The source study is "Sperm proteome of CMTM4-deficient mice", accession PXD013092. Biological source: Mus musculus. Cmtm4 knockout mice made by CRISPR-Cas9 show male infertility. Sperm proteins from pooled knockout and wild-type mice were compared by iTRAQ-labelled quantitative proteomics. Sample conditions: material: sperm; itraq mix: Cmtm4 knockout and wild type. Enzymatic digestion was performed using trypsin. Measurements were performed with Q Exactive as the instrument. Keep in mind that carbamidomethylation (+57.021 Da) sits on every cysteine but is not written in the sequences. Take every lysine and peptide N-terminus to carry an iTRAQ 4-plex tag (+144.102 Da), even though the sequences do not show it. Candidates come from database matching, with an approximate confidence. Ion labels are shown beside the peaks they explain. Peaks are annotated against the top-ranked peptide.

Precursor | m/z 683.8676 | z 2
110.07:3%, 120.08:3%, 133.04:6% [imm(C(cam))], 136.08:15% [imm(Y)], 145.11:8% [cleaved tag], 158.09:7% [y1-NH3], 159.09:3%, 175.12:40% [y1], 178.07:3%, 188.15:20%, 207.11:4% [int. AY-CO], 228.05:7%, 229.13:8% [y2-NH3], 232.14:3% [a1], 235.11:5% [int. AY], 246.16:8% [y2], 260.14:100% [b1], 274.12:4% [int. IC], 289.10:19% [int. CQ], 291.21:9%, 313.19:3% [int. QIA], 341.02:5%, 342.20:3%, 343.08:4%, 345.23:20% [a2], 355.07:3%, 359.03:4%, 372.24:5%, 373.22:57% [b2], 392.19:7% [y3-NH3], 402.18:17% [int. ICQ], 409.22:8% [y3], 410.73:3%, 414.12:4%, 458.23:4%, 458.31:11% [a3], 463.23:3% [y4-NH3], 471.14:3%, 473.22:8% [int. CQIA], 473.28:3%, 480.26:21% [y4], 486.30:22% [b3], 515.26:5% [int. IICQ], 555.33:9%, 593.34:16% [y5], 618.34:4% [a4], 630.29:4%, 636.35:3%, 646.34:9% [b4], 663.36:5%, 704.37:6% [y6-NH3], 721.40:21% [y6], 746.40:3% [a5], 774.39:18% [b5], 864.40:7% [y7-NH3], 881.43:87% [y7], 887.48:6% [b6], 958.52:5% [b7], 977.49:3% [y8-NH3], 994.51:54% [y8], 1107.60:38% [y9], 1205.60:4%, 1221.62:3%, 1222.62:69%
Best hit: DIICQIAYAR
Reliability: 0.99
PTMs: only the fixed ones | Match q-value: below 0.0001 | Species: Mus musculus | Observed mass: 1365.721 Da | Stretches of unproven order: none